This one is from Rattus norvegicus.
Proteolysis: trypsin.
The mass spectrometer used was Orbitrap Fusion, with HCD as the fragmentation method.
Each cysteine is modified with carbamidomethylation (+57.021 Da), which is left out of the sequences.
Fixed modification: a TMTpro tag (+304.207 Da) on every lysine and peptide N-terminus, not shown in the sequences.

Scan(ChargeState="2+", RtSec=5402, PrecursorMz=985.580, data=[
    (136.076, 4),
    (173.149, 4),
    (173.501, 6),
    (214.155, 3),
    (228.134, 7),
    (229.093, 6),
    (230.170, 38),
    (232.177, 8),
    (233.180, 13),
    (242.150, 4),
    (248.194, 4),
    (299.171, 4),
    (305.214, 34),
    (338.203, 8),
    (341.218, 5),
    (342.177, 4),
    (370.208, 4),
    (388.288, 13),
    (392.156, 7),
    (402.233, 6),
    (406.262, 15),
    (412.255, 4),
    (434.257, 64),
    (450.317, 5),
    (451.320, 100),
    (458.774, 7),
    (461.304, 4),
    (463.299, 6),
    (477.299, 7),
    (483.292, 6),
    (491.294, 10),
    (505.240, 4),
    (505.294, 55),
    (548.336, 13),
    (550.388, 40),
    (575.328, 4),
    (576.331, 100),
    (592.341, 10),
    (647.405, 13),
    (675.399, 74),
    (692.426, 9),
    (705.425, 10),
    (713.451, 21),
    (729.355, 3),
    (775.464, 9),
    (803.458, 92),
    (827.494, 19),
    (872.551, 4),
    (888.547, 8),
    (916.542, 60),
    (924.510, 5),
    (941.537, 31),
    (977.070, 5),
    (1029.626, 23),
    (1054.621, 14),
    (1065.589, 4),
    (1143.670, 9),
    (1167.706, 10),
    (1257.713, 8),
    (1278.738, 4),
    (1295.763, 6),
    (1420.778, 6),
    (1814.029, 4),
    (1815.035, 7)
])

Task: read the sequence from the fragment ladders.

The precursor ion at m/z 985.580 carries charge 2+, so its neutral mass is 1969.145 Da.

From a start of water plus a proton (19.018), the y ions read from the C-terminal end:
y1 451.320: +432.302 = K(+304.21)
y2 550.388: +99.068 = V
y3 713.451: +163.063 = Y
y4 827.494: +114.043 = N
y5 941.537: +114.043 = N
y6 1054.621: +113.084 = L/I
y7 1167.706: +113.085 = L/I
y8 1295.763: +128.057 = Q
Delta mass, final y ion to intact peptide (MH+): 674.39 = a gap that this step does not resolve

The b ions, taken from the N-terminus, build up from a proton (1.007):
b1 434.257: +433.250 = E with the terminal +304.21
b2 505.294: +71.037 = A
b3 576.331: +71.037 = A
b4 675.399: +99.068 = V
b5 803.458: +128.059 = Q
b6 916.542: +113.084 = L/I
b7 1029.626: +113.084 = L/I
b8 1143.670: +114.044 = N
b9 1257.713: +114.043 = N
b10 1420.778: +163.065 = Y
The whole peptide (MH+ - H2O) lies 531.36 above the last b ion, matching possibly K(+304.21) + V (order not shown)

The peptide assignment is EAAVQLINNYVK, for which the calculated mass is 1969.149 Da. The ladders do not distinguish L from I.

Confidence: almost certain, 99%
Fragment annotation: 136.076 is imm Y, 214.155 is int QL-CO, 228.134 is int VQ, 229.093 is int NN, 242.150 is int QL, 299.171 is int AVQ, 305.214 is intact tag, 341.218 is int VQL, 342.177 is int INN, 370.208 is int AAVQ, 392.156 is int NNY, 406.262 is a1, 412.255 is int AVQL, 434.257 is b1, 451.320 is y1, 477.299 is a2, 505.240 is int INNY, 505.294 is b2, 548.336 is a3, 550.388 is y2, 576.331 is b3, 647.405 is a4, 675.399 is b4, 713.451 is y3, 775.464 is a5, 803.458 is b5, 827.494 is y4, 888.547 is a6, 916.542 is b6, 924.510 is y5-NH3, 941.537 is y5, 977.070 is precursor-NH3++, 1029.626 is b7, 1054.621 is y6, 1143.670 is b8, 1167.706 is y7, 1257.713 is b9, 1278.738 is y8-NH3, 1295.763 is y8, 1420.778 is b10